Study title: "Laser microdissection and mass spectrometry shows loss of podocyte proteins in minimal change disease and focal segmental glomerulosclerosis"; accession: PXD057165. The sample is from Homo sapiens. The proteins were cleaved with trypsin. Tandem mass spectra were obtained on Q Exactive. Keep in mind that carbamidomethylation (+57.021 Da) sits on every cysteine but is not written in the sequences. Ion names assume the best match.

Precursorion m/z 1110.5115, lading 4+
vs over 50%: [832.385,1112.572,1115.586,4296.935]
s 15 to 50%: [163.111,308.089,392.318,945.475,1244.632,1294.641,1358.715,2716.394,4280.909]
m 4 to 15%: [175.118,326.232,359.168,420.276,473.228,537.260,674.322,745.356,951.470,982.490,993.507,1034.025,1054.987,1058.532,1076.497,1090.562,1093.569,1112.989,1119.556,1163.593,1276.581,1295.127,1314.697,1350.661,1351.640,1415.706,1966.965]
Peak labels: [(537.260, "y4"), (674.322, "y5"), (745.356, "y6"), (832.385, "y7"), (945.475, "y8"), (1115.586, "y10"), (1244.632, "y11"), (1966.965, "y17"), (1163.593, "y20++"), (1350.661, "y23++"), (1351.640, "y34+++"), (4296.935, "y36"), (359.168, "int(PFN)")]
Call: AAPFNNWM[+15.9949]ESAM[+15.9949]EDLQDMFIVHTIEEIEGLISAHDQFK, 35% or AAPFNNWM[+15.9949]ESAMEDLQDM[+15.9949]FIVHTIEEIEGLISAHDQFK, 30% or AAPFNNWMESAM[+15.9949]EDLQDM[+15.9949]FIVHTIEEIEGLISAHDQFK, 25%
Protein match: Alpha-actinin-4 (ACTN4, O43707); Protein positions: 537-574; Taxon: Homo sapiens